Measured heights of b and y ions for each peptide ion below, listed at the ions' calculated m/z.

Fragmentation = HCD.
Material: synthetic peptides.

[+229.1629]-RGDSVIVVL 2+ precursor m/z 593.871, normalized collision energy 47
[132.1019, 96] y1
[231.1703, 132] y2
[323.1795, 999] b4 2+
[372.7137, 722] b5 2+
[386.2713, 144] b1
[429.2558, 469] b6 2+
[443.2928, 36] b2
[478.7899, 60] b7 2+
[558.3197, 361] b3
[645.3517, 421] b4
[744.4202, 806] b5
[857.5042, 385] b6
[956.5726, 48] b7

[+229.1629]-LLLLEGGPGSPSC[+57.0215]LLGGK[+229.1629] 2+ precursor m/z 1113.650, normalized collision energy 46
[343.2543, 999] b1
[376.2757, 80] y1
[433.2972, 90] y2
[456.3383, 789] b2
[490.3187, 190] y3
[569.4224, 350] b3
[603.4027, 80] y4
[682.5065, 80] b4
[716.4868, 20] y5
[811.5491, 40] b5
[868.5705, 20] b6
[925.5920, 30] b7
[1060.6022, 20] y8

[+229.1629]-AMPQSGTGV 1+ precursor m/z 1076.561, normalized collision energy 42
[175.1077, 20] y2
[301.2073, 999] b1
[432.2478, 340] b2
[529.3006, 20] b3
[645.3203, 10] y7
[657.3591, 40] b4
[744.3912, 10] b5

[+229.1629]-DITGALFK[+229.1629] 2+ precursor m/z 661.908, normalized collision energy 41
[345.1971, 999] b1
[376.2757, 370] y1
[458.2812, 250] b2
[523.3442, 340] y2
[559.3289, 170] b3
[616.3503, 320] b4
[636.4282, 180] y3
[687.3875, 569] b5
[707.4653, 80] y4
[764.4868, 170] y5
[800.4716, 260] b6
[865.5345, 160] y6
[947.5400, 70] b7
[978.6185, 90] y7

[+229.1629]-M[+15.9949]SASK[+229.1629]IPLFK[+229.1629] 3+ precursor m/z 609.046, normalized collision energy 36
[376.2757, 220] y1
[377.2056, 40] b1
[490.2860, 200] b5 2+
[523.3442, 200] y2
[546.8280, 200] b6 2+
[602.4151, 50] y6 2+
[636.4282, 80] y3
[645.9311, 80] y7 2+
[651.8964, 40] b8 2+
[681.4497, 250] y8 2+
[724.9657, 250] y9 2+
[733.4810, 999] y4
[846.5651, 90] y5

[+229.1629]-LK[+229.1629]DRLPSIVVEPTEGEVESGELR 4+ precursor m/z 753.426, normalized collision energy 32
[175.1190, 60] y1
[288.2030, 80] y2
[343.2543, 20] b1
[395.2087, 10] y7 2+
[408.2732, 20] b3 2+
[461.3026, 20] b8 3+
[474.2671, 70] y4
[486.3238, 10] b4 2+
[494.3254, 150] b9 3+
[527.3481, 200] b10 3+
[542.8658, 10] b5 2+
[561.2991, 220] y5
[570.3624, 490] b11 3+
[602.7133, 80] b12 3+
[634.9082, 10] b7 2+
[636.3959, 50] b13 3+
[651.8123, 140] y12 2+
[679.4100, 50] b14 3+
[690.3417, 340] y6
[691.4502, 120] b8 2+
[698.4172, 70] b15 3+
[740.9844, 340] b9 2+
[789.4101, 220] y7
[790.5186, 270] b10 2+
[815.5391, 20] b3
[855.0399, 999] b11 2+
[908.5004, 10] b21 3+
[918.4527, 90] y8
[954.0901, 110] b13 2+
[975.4742, 280] y9
[1018.6115, 80] b14 2+
[1047.1222, 90] b15 2+
[1104.5167, 130] y10
[1111.6434, 160] b16 2+
[1205.5645, 80] y11
[1302.6172, 130] y12
[1431.6598, 10] y13

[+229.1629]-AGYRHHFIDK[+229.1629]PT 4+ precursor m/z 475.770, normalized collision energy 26
[120.0655, 10] y1
[120.0811, 40] Imm-F
[217.1183, 330] y2
[317.8419, 20] b6 3+
[366.8647, 90] b7 3+
[404.5594, 60] b8 3+
[407.7297, 30] b5 2+
[442.9017, 120] b9 3+
[475.2814, 290] y6 2+
[476.2592, 999] b6 2+
[549.7934, 110] b7 2+
[561.9876, 929] b10 3+
[574.3762, 40] y3
[606.3354, 10] b8 2+
[663.8489, 90] b9 2+
[689.4031, 90] y4
[690.3909, 30] y9 2+
[802.4872, 30] y5

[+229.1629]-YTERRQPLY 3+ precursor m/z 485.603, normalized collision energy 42
[182.0812, 283] y1
[295.1652, 94] y2
[390.2161, 170] b4 2+
[392.2180, 75] y3
[393.2336, 490] b1
[416.7430, 207] y6 2+
[468.2667, 999] b5 2+
[481.2643, 75] y7 2+
[494.2812, 377] b2
[531.7881, 94] y8 2+
[532.2960, 94] b6 2+
[623.3238, 377] b3
[676.3777, 75] y5
[779.4249, 189] b4

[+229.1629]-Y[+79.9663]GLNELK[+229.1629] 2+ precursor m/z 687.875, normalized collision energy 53
[376.2757, 979] y1
[473.1999, 999] b1
[489.3598, 330] y2
[530.2213, 789] b2
[618.4024, 70] y3
[643.3054, 250] b3
[732.4453, 60] y4
[757.3483, 490] b4
[886.3909, 120] b5
[902.5508, 30] y6
[999.4750, 10] b6

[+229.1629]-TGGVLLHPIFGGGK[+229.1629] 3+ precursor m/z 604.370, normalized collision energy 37
[331.2179, 20] b1
[347.7079, 30] y5 2+
[376.2757, 50] y1
[388.2393, 10] b2
[433.2972, 70] y2
[445.2608, 60] b3
[452.7763, 110] y7 2+
[454.2818, 290] b7 2+
[490.3187, 160] y3
[502.8082, 70] b8 2+
[521.3058, 30] y8 2+
[544.3292, 350] b4
[547.3401, 549] y4
[559.3502, 60] b9 2+
[632.8844, 20] b10 2+
[657.4133, 859] b5
[694.4086, 959] y5
[770.4974, 999] b6
[807.4926, 170] y6
[904.5453, 480] y7
[907.5563, 150] b7
[1041.6042, 10] y8

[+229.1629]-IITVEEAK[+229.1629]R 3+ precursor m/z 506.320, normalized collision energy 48
[175.1190, 959] y1
[302.2106, 180] y3 2+
[343.2543, 999] b1
[366.7319, 160] y4 2+
[456.3383, 679] b2
[531.3113, 120] y7 2+
[557.3860, 589] b3
[587.8533, 110] y8 2+
[603.4139, 50] y3
[656.4544, 140] b4
[732.4565, 80] y4
[785.4970, 160] b5
[861.4991, 110] y5
[914.5396, 60] b6
[960.5676, 60] y6
[1061.6152, 110] y7
[1174.6993, 40] y8

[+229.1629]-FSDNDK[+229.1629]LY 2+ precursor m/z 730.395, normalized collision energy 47
[182.0812, 40] y1
[377.2386, 619] b1
[464.2707, 260] b2
[579.2976, 999] b3
[583.3163, 50] b6 2+
[652.4232, 470] y3
[693.3405, 200] b4
[767.4501, 50] y4
[808.3675, 789] b5
[881.4930, 130] y5